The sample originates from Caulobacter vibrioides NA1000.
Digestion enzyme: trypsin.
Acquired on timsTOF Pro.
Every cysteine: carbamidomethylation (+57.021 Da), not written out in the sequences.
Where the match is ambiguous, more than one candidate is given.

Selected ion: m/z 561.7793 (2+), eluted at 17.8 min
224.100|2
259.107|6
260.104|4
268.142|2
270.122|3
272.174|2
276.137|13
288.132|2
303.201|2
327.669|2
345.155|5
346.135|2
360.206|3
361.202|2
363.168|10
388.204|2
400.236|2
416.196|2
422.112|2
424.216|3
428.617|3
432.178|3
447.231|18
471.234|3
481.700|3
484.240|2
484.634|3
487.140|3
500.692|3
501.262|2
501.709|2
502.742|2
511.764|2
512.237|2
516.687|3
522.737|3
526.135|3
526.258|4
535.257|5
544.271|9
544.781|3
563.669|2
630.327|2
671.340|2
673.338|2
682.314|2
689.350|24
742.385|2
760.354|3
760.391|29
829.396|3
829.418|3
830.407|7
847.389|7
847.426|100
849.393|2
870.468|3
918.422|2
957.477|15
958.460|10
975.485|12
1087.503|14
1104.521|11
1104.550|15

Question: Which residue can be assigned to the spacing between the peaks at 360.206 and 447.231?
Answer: With a residue mass of 87.032, serine (S) matches the gap of 87.025.

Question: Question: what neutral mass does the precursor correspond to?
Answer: Evaluating 2 × (m/z − 1.00728) gives 1121.544 Da.

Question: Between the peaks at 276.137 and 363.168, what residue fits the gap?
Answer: The residue matching the gap of 87.031 is serine (S), residue mass 87.032.

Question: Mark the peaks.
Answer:
360.206	y3
447.231	y4
689.350	y6
760.391	y7
847.426	y8
424.216	y8++
975.485	y9
276.137	b2
363.168	b3
671.340	y6-H2O
742.385	y7-H2O
829.418	y8-H2O
830.407	y8-NH3
957.477	y9-H2O
958.460	y9-NH3
259.107	b2-NH3
345.155	b3-H2O
346.135	b3-NH3
416.196	b4-H2O

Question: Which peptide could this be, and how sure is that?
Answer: FQSAELSGQR [99%]